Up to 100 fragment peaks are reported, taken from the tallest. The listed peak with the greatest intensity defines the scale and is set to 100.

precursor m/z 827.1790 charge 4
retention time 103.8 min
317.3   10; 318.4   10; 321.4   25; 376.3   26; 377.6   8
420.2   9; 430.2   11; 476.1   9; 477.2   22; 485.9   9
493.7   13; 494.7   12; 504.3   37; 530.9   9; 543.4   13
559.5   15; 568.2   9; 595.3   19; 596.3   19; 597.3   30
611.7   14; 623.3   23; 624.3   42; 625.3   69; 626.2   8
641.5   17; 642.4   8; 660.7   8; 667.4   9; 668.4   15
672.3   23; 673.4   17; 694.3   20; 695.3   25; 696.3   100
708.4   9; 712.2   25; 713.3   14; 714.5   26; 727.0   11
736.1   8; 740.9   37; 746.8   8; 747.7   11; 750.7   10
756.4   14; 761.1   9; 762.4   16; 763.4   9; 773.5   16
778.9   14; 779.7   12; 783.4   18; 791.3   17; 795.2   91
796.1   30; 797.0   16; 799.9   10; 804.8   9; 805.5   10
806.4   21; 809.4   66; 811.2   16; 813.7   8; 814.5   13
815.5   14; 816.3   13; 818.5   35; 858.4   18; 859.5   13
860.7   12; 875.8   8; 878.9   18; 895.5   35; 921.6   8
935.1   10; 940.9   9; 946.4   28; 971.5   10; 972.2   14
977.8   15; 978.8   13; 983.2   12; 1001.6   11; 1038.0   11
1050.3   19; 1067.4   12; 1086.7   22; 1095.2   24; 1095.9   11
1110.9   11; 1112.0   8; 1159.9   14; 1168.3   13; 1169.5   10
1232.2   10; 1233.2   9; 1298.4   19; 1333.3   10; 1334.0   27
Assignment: (tmt)-EAIEWLDSNQTAEK(tmt)DEFEAHQK(tmt)
Confidence: 0.99
Molecular formula: C137[13C]12H228N33[15N]3O48
Explained intensity: 19%
Cleavages seen: 12 of 21
Protein match: Luminal-binding protein 4 (PAPYR_3039, A0ABQ8UTB7)
Protein positions: 706-727
Organism: Paratrimastix pyriformis
Order not shown by the fragments: E1-A2, N9-T11, A12-D15, E16-A19
Peak annotations:
y1 376.3
y2 504.3
y3 641.5
y11^2 895.5
y14^2 1067.4
y15^2 1110.9
y15^3 740.9
y16^2 1168.3
b2 430.2
b3 543.4
b4 672.3
b5 858.4
b15^2 1095.2
b19^2 1333.3
y3-NH3 624.3
y3 isotope 642.4

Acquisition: Biological source: Paratrimastix pyriformis. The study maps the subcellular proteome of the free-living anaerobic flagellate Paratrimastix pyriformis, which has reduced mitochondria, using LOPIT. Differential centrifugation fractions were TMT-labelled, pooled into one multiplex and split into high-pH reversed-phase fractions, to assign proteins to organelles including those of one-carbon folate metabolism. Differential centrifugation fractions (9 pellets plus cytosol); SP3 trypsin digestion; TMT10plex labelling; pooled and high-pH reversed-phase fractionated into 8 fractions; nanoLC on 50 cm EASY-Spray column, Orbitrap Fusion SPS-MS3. The digest was prepared with trypsin. The spectra come from Orbitrap Fusion, and fragmentation was by CID. Low-resolution MS/MS; allow 0.5 m/z on fragment masses.